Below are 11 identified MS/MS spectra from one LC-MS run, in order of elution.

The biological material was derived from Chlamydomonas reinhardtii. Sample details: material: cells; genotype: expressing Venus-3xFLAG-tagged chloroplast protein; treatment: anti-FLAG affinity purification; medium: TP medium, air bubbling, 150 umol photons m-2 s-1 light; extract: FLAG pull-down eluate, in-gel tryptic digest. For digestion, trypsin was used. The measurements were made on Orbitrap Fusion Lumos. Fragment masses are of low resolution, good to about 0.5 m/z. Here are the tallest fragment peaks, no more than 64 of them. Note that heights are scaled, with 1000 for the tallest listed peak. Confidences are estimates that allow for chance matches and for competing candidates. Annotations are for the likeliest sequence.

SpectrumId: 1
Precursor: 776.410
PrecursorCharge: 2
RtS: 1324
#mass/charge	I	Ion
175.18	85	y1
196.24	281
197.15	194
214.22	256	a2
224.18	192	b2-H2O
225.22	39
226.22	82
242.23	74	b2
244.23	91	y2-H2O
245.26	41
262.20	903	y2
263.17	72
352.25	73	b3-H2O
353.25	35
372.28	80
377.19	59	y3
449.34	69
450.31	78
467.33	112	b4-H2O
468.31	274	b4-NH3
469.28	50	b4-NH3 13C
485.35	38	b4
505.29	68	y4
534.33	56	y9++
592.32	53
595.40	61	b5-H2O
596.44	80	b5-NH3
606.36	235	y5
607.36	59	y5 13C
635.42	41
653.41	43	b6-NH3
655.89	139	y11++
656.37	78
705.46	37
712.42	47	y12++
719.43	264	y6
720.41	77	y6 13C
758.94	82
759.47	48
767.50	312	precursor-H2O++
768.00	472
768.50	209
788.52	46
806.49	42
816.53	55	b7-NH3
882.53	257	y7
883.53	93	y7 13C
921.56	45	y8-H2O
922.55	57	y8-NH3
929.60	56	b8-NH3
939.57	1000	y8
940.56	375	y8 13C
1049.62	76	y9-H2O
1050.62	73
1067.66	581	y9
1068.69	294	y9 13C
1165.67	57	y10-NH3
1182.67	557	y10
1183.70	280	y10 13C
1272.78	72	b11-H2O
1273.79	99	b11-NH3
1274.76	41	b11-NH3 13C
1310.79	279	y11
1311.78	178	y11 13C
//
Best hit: QLKDKGYLTQDSR, 99%
Theoretical neutral mass: 1550.8053 Da
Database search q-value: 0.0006
Taxon: Chlamydomonas reinhardtii
Measured neutral mass: 1550.805 Da

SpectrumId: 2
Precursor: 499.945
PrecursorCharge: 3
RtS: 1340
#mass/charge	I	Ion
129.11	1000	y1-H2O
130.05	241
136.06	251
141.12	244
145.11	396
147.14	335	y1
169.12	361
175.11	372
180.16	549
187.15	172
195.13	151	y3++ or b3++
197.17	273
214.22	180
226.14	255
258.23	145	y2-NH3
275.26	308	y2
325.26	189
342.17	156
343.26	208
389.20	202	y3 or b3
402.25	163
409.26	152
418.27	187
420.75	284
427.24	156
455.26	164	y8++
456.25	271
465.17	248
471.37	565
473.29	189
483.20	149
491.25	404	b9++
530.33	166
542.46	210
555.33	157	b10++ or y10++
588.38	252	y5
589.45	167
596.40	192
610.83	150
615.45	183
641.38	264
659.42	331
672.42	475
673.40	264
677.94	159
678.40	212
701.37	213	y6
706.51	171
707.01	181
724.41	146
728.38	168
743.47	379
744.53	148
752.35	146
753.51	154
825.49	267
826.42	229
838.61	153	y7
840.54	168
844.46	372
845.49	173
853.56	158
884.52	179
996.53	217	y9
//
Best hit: IM(+15.99)QISAHLAQNKK, 99%
Theoretical neutral mass: 1496.8133 Da
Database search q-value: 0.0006
Taxon: Chlamydomonas reinhardtii
Measured neutral mass: 1496.813 Da

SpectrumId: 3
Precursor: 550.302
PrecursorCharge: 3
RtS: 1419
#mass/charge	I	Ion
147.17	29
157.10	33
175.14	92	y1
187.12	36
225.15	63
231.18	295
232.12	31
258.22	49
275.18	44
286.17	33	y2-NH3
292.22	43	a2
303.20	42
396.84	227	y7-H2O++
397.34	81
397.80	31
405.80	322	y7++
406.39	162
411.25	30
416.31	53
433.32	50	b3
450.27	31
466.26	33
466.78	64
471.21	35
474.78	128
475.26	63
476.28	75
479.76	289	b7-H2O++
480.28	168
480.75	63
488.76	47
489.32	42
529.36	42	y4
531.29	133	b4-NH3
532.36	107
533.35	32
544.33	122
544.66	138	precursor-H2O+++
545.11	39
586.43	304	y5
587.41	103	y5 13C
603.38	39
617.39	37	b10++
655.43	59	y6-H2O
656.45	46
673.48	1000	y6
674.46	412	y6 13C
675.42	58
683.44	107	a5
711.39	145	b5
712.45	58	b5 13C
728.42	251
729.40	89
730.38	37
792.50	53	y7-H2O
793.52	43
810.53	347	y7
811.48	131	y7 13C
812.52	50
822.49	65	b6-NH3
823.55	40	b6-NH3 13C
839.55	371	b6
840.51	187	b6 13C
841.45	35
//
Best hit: RYIDYKHSGLLQR, 99%
Theoretical neutral mass: 1647.8845 Da
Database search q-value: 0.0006
Taxon: Chlamydomonas reinhardtii
Measured neutral mass: 1647.884 Da

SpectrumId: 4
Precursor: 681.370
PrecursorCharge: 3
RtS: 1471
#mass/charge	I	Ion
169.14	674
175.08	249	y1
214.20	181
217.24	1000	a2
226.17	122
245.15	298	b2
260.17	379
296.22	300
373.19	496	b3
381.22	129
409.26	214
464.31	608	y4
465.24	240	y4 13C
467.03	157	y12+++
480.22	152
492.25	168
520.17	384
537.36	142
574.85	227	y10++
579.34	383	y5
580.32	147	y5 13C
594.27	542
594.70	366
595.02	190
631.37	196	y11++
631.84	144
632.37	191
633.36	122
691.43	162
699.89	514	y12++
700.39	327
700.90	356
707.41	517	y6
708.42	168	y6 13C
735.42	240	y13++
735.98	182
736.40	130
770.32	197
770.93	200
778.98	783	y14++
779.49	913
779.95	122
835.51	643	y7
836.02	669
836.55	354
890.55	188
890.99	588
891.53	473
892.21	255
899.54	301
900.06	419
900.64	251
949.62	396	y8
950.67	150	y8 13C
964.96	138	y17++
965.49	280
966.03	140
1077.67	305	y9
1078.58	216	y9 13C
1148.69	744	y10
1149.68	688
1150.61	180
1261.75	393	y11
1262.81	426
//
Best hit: IMQISAHLAQNKKDFAAR, 99%
Theoretical neutral mass: 2041.0891 Da
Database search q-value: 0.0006
Taxon: Chlamydomonas reinhardtii
Measured neutral mass: 2041.088 Da

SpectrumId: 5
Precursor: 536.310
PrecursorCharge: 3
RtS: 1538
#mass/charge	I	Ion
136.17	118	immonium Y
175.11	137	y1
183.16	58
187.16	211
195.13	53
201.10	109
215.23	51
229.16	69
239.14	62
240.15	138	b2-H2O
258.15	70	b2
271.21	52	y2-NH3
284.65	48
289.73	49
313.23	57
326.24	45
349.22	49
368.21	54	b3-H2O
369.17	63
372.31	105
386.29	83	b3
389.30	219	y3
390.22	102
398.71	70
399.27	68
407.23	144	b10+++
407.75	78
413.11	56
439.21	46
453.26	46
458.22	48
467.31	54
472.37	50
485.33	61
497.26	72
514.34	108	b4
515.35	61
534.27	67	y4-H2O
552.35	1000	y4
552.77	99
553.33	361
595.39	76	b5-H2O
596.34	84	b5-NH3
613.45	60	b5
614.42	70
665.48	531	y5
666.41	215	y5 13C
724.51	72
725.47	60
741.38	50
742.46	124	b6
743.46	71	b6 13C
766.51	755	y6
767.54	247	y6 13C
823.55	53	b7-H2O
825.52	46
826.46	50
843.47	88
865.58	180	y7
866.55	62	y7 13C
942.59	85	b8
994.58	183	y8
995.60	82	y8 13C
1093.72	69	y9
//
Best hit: KEQKVEVTIYTLR, 99%
Theoretical neutral mass: 1605.9090 Da
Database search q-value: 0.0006
Taxon: Chlamydomonas reinhardtii
Measured neutral mass: 1605.908 Da

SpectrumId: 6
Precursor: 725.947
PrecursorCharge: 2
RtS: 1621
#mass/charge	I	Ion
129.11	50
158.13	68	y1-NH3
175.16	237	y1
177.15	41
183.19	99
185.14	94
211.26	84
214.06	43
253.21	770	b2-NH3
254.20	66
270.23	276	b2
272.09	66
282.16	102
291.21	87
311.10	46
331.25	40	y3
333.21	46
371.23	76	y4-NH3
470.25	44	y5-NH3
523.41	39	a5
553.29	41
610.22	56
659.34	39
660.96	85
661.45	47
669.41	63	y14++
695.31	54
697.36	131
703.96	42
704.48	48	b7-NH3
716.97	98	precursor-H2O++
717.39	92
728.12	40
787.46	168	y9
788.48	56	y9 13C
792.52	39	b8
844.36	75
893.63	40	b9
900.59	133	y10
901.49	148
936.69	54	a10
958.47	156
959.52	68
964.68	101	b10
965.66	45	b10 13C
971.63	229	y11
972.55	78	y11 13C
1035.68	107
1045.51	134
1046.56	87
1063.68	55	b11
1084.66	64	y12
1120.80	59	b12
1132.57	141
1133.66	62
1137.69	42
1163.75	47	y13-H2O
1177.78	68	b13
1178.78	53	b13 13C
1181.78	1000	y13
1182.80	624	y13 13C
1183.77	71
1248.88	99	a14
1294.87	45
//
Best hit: IRPIALGATAVGGVR, 99%
Theoretical neutral mass: 1449.8780 Da
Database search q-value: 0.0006
Taxon: Chlamydomonas reinhardtii
Measured neutral mass: 1449.879 Da

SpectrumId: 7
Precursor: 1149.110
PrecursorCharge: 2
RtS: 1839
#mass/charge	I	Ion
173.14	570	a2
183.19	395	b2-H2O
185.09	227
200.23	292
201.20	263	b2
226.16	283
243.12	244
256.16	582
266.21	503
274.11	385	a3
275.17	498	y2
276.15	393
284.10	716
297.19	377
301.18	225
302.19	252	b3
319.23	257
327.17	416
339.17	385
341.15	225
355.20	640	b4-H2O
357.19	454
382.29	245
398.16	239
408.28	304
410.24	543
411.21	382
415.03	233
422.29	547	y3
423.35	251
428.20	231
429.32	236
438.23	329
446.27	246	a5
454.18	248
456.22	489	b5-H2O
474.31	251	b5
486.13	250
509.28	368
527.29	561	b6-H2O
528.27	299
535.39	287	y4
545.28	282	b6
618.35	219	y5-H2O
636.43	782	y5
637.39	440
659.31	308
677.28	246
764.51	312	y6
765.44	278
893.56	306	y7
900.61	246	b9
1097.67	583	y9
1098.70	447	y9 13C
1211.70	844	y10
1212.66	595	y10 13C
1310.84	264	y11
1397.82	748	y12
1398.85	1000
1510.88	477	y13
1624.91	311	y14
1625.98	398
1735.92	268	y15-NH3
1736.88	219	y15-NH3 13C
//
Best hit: VTTATAQNLSVNGFEQTLFKK, 99%
Theoretical neutral mass: 2296.2063 Da
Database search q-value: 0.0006
Measured neutral mass: 2296.205 Da

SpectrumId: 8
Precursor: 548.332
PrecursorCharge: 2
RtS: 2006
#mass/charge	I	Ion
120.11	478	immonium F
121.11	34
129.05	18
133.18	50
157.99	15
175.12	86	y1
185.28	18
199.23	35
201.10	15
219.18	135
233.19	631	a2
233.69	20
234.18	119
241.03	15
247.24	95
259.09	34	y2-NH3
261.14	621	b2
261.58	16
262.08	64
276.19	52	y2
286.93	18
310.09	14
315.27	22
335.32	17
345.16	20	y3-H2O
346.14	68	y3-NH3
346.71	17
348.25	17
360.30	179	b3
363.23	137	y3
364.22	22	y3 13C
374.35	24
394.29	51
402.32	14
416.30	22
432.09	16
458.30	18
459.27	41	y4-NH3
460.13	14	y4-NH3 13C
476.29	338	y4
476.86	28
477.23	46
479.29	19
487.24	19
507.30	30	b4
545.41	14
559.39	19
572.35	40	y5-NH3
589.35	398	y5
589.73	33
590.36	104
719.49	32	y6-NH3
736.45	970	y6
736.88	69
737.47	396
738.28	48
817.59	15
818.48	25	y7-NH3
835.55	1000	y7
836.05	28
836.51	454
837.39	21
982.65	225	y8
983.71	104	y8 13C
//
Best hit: IFVFILSTR, 99%
Theoretical neutral mass: 1094.6488 Da
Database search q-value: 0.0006
Taxon: Chlamydomonas reinhardtii
Measured neutral mass: 1094.649 Da

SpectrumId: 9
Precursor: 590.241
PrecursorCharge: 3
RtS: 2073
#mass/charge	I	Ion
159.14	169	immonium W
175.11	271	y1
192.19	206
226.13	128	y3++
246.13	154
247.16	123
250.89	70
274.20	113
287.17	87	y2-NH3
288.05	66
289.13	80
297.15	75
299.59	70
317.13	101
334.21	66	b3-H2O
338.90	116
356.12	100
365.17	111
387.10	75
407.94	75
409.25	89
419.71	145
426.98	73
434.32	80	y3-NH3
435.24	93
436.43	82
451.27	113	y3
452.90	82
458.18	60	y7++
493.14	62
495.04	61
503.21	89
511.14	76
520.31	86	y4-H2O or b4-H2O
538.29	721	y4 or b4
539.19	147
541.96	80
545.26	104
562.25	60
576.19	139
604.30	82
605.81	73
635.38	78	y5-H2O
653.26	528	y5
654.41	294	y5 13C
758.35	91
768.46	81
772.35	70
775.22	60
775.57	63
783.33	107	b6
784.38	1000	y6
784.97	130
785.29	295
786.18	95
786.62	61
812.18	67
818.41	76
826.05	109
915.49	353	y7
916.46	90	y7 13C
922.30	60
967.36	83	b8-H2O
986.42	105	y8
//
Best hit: YTSWMNAMMDSFER, 99%
Theoretical neutral mass: 1767.7055 Da
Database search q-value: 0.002
Measured neutral mass: 1767.701 Da

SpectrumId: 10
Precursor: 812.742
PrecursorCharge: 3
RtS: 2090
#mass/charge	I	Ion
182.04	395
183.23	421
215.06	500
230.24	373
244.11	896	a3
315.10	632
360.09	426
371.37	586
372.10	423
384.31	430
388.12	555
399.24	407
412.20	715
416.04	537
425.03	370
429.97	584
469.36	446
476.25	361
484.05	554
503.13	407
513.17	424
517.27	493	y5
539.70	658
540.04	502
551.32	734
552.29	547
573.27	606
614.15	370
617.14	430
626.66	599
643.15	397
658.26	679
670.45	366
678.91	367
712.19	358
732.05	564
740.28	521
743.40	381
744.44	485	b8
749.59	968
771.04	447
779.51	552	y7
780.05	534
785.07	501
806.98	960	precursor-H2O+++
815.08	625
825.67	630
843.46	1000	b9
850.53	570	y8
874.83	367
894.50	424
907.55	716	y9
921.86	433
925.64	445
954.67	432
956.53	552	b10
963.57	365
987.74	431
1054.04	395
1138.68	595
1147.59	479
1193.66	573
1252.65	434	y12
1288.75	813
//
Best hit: VGDKVSGTVIEVDDDGAYVEIGAK, 90%
Theoretical neutral mass: 2435.2068 Da
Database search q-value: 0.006
Taxon: Chlamydomonas reinhardtii
Measured neutral mass: 2435.204 Da

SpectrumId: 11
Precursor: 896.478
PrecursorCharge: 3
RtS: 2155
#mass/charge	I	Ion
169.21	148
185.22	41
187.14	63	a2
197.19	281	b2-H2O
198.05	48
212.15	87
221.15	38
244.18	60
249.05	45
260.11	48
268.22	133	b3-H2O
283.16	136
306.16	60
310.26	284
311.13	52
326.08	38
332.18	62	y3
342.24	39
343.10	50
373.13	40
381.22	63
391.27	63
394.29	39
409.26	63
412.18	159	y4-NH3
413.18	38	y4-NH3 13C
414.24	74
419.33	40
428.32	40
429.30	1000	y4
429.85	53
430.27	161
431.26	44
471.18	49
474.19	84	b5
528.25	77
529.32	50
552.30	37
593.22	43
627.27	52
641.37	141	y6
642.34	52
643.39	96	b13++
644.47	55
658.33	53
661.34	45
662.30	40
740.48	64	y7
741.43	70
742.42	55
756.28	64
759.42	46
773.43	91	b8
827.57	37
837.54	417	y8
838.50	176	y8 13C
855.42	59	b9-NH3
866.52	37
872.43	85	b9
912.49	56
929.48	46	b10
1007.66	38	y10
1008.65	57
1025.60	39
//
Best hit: ITAMGANNVGINEFTFGIPVLVPNAK, 90%
Theoretical neutral mass: 2686.4153 Da
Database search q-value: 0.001
Measured neutral mass: 2686.412 Da